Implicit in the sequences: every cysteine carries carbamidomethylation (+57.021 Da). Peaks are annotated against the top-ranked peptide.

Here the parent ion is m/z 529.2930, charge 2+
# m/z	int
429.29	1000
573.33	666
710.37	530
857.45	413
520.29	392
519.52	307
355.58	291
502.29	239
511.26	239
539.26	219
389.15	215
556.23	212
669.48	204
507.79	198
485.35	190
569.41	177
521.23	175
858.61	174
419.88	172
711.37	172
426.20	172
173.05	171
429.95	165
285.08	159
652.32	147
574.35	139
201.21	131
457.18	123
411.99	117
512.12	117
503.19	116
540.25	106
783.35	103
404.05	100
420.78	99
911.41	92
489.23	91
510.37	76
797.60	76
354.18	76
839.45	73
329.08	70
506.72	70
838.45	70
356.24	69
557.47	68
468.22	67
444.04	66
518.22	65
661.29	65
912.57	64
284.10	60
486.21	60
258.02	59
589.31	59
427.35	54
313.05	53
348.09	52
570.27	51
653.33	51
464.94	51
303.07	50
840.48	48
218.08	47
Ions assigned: 429.29 (y7++), 573.33 (y5), 710.37 (y6), 857.45 (y7), 520.29 (parent-H2O++), 502.29 (y4), 389.15 (y3), 556.23 (b5), 669.48 (b6), 485.35 (b4 or y4-NH3), 858.61 (y7 iso1), 711.37 (y6 iso1), 173.05 (a2), 574.35 (y5 iso1), 201.21 (b2), 783.35 (b7), 911.41 (b8), 839.45 (y7-H2O), 468.22 (b4-NH3), 912.57 (b8 iso1), 348.09 (b3)
Possible peptides:
1) SIFHALNQK, 0.99
Modifications: none
Calculated mass: 1056.5716 Da
Precursor mass error: -0.2 ppm
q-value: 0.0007
From protein: Probable butyrate kinase (buk, A0A7V9Z3I8)
Protein positions: 156-164
Neutral mass: 1056.571 Da

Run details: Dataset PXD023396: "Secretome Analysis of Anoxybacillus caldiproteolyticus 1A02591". This one is from Thermaerobacillus caldiproteolyticus. Culture supernatant after 12 h at 55°C in casein medium; proteins precipitated with TCA/acetone, denatured in guanidine-HCl, reduced, alkylated, trypsin digested, ZipTip C18 desalted; LC-MS/MS on LTQ Orbitrap Elite. Sample conditions: strain: 1A02591; material: culture supernatant (secretome); medium: casein medium (0.3% casein, 0.2% yeast extract, artificial seawater, pH 7.5); time: 12 h growth at 55°C; extract: TCA/acetone precipitated proteins, trypsin digest; genome: JAEILW000000000. The digesting enzyme was trypsin. Acquisition details: instrument LTQ Orbitrap Elite, fragmentation CID. MS2 resolution: low (0.5 m/z tolerance).